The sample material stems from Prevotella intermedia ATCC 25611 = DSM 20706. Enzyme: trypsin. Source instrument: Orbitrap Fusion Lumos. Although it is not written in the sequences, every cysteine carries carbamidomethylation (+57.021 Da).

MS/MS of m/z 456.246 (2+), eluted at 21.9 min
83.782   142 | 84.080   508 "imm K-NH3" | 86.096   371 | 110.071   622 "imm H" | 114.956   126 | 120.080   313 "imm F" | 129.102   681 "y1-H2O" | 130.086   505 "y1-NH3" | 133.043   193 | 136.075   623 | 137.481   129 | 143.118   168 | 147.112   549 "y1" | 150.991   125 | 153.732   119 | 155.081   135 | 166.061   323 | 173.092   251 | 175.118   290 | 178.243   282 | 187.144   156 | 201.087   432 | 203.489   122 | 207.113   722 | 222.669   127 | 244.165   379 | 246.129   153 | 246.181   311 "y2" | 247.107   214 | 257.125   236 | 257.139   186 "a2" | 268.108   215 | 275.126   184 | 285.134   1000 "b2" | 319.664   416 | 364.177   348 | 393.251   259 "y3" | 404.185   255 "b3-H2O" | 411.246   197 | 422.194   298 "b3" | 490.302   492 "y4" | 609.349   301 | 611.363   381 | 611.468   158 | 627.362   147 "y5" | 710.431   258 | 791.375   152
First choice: FHHPFVK
Assignment confidence: 99%
Other contenders: nothing close
Modified residues: none
Formula: C46H62N12O8
Calculated monoisotopic mass: 910.4814 Da
Explained intensity: 42%
Bonds covered: 5 of 6
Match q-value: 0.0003
Precursor neutral mass: 910.477 Da